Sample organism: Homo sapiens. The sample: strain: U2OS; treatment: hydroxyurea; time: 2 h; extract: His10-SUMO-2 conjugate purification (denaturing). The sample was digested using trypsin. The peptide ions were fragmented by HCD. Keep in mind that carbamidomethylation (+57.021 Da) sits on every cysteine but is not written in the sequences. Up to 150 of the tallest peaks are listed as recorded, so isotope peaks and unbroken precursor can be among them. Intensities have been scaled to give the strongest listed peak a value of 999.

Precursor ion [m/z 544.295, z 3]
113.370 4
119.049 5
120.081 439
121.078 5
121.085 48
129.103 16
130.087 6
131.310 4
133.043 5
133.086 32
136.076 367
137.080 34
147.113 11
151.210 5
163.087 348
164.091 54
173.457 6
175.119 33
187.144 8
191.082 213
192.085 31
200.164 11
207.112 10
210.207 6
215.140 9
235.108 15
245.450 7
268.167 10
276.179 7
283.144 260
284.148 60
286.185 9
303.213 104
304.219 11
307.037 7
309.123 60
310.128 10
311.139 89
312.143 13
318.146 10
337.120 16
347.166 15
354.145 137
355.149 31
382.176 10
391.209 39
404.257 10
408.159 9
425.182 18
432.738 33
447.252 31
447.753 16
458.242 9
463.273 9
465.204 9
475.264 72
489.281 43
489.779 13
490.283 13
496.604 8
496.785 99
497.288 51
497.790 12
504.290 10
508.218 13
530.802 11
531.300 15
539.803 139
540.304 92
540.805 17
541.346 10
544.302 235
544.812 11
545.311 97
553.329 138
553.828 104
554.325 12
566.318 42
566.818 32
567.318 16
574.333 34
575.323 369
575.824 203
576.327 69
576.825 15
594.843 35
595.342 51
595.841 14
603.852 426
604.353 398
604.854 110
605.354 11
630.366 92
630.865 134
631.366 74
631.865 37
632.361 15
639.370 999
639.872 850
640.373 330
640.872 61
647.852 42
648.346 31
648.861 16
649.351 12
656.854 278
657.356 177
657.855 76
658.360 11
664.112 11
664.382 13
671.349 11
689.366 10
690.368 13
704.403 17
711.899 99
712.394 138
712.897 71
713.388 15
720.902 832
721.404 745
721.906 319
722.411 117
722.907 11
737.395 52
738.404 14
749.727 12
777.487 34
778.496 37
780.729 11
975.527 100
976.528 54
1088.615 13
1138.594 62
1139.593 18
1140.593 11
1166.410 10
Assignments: 147.113 y(1) | 303.213 y(2) | 475.264 y(4) | 574.333 y(5) | 737.395 y(6) | 447.252 y(7) 2+ | 496.785 y(8) 2+ | 553.329 y(9) 2+ | 603.852 y(10) 2+ | 639.370 y(11) 2+ | 720.902 y(12) 2+ | 191.082 b(1) | 354.145 b(2) | 425.182 b(3) | 129.103 y(1)-H2O | 130.087 y(1)-NH3 | 286.185 y(2)-NH3 | 1088.615 y(9)-NH3 | 594.843 y(10)-H2O 2+ | 595.342 y(10)-NH3 2+ | 630.366 y(11)-H2O 2+ | 711.899 y(12)-H2O 2+ | 712.394 y(12)-NH3 2+ | 508.218 b(4)-H2O | 163.087 a(1) | 187.144 TL-CO internal | 207.112 YA-CO internal | 215.140 TL internal | 235.108 YA internal | 120.081 F immonium | 136.076 Y immonium | 121.085 F immonium isotope | 137.080 Y immonium isotope | 164.091 a(1) isotope | 192.085 b(1) isotope | 304.219 y(2) isotope | 355.149 b(2) isotope | 447.753 y(7) 2+ isotope | 497.288 y(8) 2+ isotope | 497.790 y(8) 2+ 2nd isotope | 553.828 y(9) 2+ isotope | 554.325 y(9) 2+ 2nd isotope | 595.841 y(10)-NH3 2+ isotope | 604.353 y(10) 2+ isotope | 604.854 y(10) 2+ 2nd isotope | 605.354 y(10) 2+ 3rd isotope | 630.865 y(11)-H2O 2+ isotope | 631.366 y(11)-H2O 2+ 2nd isotope | 631.865 y(11)-H2O 2+ 3rd isotope | 639.872 y(11) 2+ isotope | 640.373 y(11) 2+ 2nd isotope | 640.872 y(11) 2+ 3rd isotope | 712.897 y(12)-NH3 2+ isotope | 721.404 y(12) 2+ isotope | 721.906 y(12) 2+ 2nd isotope | 722.411 y(12) 2+ 3rd isotope | 738.404 y(6) isotope
Suggested sequence: [Carbamyl]-FYATLVRYVGDRK - 0.99
Mods: carbamylation on the N-terminus | Share of listed intensity explained: 72% | Protein: AT-rich interactive domain-containing protein 1B (ARID1B, Q8NFD5) | Taxon: Homo sapiens | Neutral mass: 1629.863 Da | Residues the ladder does not order: G10-D11